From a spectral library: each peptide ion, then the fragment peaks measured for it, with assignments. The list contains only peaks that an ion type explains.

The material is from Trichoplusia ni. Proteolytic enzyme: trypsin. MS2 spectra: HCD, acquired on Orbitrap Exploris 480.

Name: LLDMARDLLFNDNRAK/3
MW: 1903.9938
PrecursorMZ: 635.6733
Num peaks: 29
120.0807 33 immonium F
129.1022 28 y1-18
130.0861 17 y1-17
147.1126 27 y1
199.1803 53 a2
227.1751 14 b2
229.1183 6 int. LD
342.2023 8 b3
359.1866 5 y6^2+
432.7193 8 y7^2+
488.2937 31 y4
603.3210 9 y5
716.8866 9 y12^2+
717.3635 33 y6
773.8959 7 y13-17^2+
782.4062 36 y13^2+
815.4083 20 b7
830.9196 6 y14-18^2+
831.4056 24 y14-17^2+
839.9197 100 y14^2+
847.4103 4 y7-17
864.4316 31 y7
887.9537 12 y15-17^2+
896.4617 51 y15^2+
900.5009 6 a8
928.4912 28 b8
977.5159 5 y8
1013.5805 6 a9
1041.5773 18 b9
Chance of being right: 0.99

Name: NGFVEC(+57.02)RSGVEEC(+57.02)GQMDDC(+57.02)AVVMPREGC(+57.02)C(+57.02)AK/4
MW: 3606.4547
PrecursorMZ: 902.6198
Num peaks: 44
120.0807 99 immonium F
129.1022 8 y1-18
133.0430 21 immonium C(cam)
144.0769 17 a2
147.1128 8 y1
172.0716 60 b2
186.0871 9 int. GQ
291.1447 8 a3
301.1299 9 b3-18
302.1144 10 b3-17
319.1400 100 b3
346.1174 19 int. C(+57.02)GQ
418.2088 10 b4
462.1282 10 int. DDC(+57.02)A
489.2177 10 y8^2+
554.7390 16 y9^2+
604.2726 20 y10^2+
653.8071 17 y11^2+
769.3395 26 y13^2+
818.3465 16 y14-17^2+
826.8552 29 y14^2+
884.3665 48 y15^2+
949.8872 55 y16^2+
960.4086 7 y8-17
977.4279 72 y8
1005.4046 10 y17-17^2+
1007.4370 9 b9
1042.4276 35 y18^2+
1064.0930 19 y27^3+
1064.4249 55 y27^3+ iso1
1089.4869 8 b10-17
1091.4486 10 y9-17
1097.1178 23 y28^3+
1097.4469 51 y28^3+ iso1
1106.5059 20 b10
1108.4703 60 y9
1122.4438 22 y19^2+
1207.5345 56 y10
1235.5460 14 b11
1292.5002 9 y22-17^2+
1306.6105 19 y11
1364.5852 16 b12
1377.6422 12 y12
1537.6719 7 y13
Chance of being right: 0.99

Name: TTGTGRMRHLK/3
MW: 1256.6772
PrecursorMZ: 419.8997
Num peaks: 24
129.1022 6 y1-18
130.0863 41 y1-17
131.0818 2 int. TG-28
141.0658 2 int. TG-18
147.1128 5 y1
159.0763 4 int. TG
175.1076 25 a2
185.0920 3 b2-18
203.1025 9 b2
251.1497 2 int. HL
260.1967 3 y2
386.2173 5 y10^3+
397.2553 3 y3
449.2632 2 y7^2+
491.2773 2 y8-17^2+
499.7881 6 y8^2+
519.2925 7 y9-18^2+
519.7863 23 y9-17^2+
528.2982 100 y9^2+
556.2986 2 b10^2+
569.8163 8 y10-18^2+
570.3105 15 y10-17^2+
578.8219 70 y10^2+
684.3965 2 y5
Chance of being right: 0.99